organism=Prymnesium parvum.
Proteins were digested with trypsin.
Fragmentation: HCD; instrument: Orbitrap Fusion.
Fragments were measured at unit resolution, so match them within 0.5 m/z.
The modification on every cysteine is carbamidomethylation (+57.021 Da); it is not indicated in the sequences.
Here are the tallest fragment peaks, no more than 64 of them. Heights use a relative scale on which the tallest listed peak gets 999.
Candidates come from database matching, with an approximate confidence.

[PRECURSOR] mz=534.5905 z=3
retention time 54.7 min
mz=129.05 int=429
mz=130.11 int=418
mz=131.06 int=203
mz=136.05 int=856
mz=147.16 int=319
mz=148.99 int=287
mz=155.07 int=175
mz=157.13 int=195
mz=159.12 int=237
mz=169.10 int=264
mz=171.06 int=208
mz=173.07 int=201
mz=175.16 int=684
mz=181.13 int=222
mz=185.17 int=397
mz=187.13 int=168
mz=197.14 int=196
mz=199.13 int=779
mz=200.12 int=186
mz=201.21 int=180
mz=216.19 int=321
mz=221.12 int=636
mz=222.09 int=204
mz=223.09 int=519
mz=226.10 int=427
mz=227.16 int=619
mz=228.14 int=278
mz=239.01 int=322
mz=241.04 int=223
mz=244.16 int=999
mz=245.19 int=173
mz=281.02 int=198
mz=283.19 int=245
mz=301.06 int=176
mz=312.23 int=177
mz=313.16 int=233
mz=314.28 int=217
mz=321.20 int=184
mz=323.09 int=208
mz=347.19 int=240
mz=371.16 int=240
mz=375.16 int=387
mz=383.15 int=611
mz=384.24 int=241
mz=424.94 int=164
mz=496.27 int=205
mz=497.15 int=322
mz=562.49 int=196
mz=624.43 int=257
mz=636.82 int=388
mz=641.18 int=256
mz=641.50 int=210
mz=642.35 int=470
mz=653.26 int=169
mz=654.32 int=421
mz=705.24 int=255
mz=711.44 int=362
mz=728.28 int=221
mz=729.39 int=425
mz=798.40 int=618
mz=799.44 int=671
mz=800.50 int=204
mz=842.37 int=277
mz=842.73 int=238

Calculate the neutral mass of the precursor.
1600.750 Da, obtained as 3 × (m/z − 1.00728).

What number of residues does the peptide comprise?
Peptide length = 15 residues.

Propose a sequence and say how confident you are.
{"QSDPGGYVSSQLAHR": 0.99}

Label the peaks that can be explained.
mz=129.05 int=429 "?"
mz=130.11 int=418 "?"
mz=131.06 int=203 "?"
mz=136.05 int=856 "imm. Y"
mz=147.16 int=319 "?"
mz=148.99 int=287 "?"
mz=155.07 int=175 "?"
mz=157.13 int=195 "?"
mz=159.12 int=237 "?"
mz=169.10 int=264 "?"
mz=171.06 int=208 "?"
mz=173.07 int=201 "?"
mz=175.16 int=684 "y1"
mz=181.13 int=222 "?"
mz=185.17 int=397 "?"
mz=187.13 int=168 "?"
mz=197.14 int=196 "?"
mz=199.13 int=779 "b2-17"
mz=200.12 int=186 "?"
mz=201.21 int=180 "?"
mz=216.19 int=321 "b2"
mz=221.12 int=636 "?"
mz=222.09 int=204 "?"
mz=223.09 int=519 "?"
mz=226.10 int=427 "?"
mz=227.16 int=619 "?"
mz=228.14 int=278 "?"
mz=239.01 int=322 "?"
mz=241.04 int=223 "?"
mz=244.16 int=999 "?"
mz=245.19 int=173 "?"
mz=281.02 int=198 "?"
mz=283.19 int=245 "?"
mz=301.06 int=176 "?"
mz=312.23 int=177 "y2"
mz=313.16 int=233 "b3-18"
mz=314.28 int=217 "?"
mz=321.20 int=184 "?"
mz=323.09 int=208 "?"
mz=347.19 int=240 "?"
mz=371.16 int=240 "?"
mz=375.16 int=387 "?"
mz=383.15 int=611 "y3"
mz=384.24 int=241 "?"
mz=424.94 int=164 "?"
mz=496.27 int=205 "y4"
mz=497.15 int=322 "?"
mz=562.49 int=196 "?"
mz=624.43 int=257 "y5"
mz=636.82 int=388 "y12^2 or b13-18^2"
mz=641.18 int=256 "?"
mz=641.50 int=210 "?"
mz=642.35 int=470 "?"
mz=653.26 int=169 "?"
mz=654.32 int=421 "?"
mz=705.24 int=255 "b7"
mz=711.44 int=362 "y6"
mz=728.28 int=221 "?"
mz=729.39 int=425 "?"
mz=798.40 int=618 "y7"
mz=799.44 int=671 "?"
mz=800.50 int=204 "?"
mz=842.37 int=277 "?"
mz=842.73 int=238 "?"